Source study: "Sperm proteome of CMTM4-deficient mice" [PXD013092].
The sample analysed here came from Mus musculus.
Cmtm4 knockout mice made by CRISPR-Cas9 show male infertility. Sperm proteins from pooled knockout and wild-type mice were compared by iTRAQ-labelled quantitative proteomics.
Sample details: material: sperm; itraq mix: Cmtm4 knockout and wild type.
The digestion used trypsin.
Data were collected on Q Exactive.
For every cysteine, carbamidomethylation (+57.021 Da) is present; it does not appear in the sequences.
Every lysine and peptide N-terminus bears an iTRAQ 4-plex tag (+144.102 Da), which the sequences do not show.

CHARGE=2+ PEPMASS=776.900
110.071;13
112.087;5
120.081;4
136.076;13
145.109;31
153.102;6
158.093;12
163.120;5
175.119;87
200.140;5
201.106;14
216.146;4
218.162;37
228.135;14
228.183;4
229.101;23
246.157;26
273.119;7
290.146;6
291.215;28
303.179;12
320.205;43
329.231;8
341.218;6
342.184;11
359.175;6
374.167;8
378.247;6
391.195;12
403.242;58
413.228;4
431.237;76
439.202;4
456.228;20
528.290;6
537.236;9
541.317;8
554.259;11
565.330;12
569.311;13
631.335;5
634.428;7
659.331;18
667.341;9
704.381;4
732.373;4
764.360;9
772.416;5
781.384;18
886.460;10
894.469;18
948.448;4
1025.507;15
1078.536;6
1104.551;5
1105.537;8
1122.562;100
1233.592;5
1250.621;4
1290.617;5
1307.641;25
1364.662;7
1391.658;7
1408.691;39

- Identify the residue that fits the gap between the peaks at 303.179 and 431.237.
  The gap equals 128.058 and corresponds to glutamine (Q), which has a residue mass of 128.059.

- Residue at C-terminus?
  Residue: arginine (R).

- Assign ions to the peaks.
  175.119 y1, 290.146 y2, 391.195 y3, 554.259 y4, 667.341 y5, 781.384 y6, 894.469 y7, 1025.507 y8, 1122.562 y9, 1250.621 y10, 1307.641 y11, 246.157 b1, 303.179 b2, 431.237 b3, 528.290 b4, 659.331 b5, 772.416 b6, 886.460 b7, 158.093 y1-NH3, 273.119 y2-NH3, 374.167 y3-NH3, 537.236 y4-NH3, 764.360 y6-NH3, 1104.551 y9-H2O, 1105.537 y9-NH3, 1233.592 y10-NH3, 1290.617 y11-NH3, 413.228 b3-H2O, 218.162 a1, 403.242 a3, 631.335 a5, 200.140 int. IN-CO, 201.106 int. PM-CO, 228.135 int. IN, 229.101 int. PM, 341.218 int. INL, 342.184 int. PMI, 359.175 int. MIN, 456.228 int. PMIN, 569.311 int. PMINL, 732.373 int. PMINLY, 112.087 imm. R-NH3, 136.076 imm. Y, 145.109 intact tag

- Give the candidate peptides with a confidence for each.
  TGQPMINLYTDR 99%

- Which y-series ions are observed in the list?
  y1, y2, y3, y4, y5, y6, y7, y8, y9, y10 and y11.

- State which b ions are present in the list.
  b1, b2, b3, b4, b5, b6 and b7.